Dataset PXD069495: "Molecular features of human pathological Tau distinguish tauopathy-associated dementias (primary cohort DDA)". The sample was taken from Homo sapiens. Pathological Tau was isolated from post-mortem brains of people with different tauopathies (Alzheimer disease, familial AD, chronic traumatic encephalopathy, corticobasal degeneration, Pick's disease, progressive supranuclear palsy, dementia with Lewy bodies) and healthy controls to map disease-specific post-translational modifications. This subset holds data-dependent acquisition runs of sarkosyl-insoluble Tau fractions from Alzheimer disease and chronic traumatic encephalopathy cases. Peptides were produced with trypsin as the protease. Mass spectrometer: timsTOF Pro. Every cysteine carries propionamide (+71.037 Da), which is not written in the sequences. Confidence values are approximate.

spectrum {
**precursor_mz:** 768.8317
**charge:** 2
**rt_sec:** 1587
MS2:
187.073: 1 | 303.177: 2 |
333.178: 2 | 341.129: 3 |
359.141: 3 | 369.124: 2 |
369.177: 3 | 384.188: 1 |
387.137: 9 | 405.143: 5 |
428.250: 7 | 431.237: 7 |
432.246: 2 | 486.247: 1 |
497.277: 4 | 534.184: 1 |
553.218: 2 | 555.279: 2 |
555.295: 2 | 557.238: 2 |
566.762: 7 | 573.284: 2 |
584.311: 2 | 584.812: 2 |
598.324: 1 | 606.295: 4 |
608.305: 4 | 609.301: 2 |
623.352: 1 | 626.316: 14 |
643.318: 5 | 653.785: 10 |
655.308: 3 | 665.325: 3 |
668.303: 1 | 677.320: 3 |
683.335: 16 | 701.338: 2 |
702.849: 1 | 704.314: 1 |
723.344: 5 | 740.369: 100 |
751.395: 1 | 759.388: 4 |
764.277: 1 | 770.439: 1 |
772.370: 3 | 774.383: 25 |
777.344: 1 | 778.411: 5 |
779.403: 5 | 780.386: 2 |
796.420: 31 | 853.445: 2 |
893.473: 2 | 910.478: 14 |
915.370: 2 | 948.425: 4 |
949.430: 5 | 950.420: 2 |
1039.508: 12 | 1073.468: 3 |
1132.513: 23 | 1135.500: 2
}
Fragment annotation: 333.178 = y3, 432.246 = y4, 606.295 = y5, 677.320 = y6, 774.383 = y7, 948.425 = y8, 1132.513 = y10, 566.762 = y10²⁺, 653.785 = y11²⁺, 704.314 = y12²⁺, 405.143 = b3, 387.137 = b3-H2O, 341.129 = internal CPS-H2O, 359.141 = internal CPS, 557.238 = internal PACVD, 949.430 = y8 isotope
Likeliest peptide: ETCPSCPACVDAK
Estimated confidence: 99%
Calculated monoisotopic mass: 1535.6418 Da | Precursor error: +4.6 ppm | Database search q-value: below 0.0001 | Order not fixed by the main ion series: P4-S5, D11-K13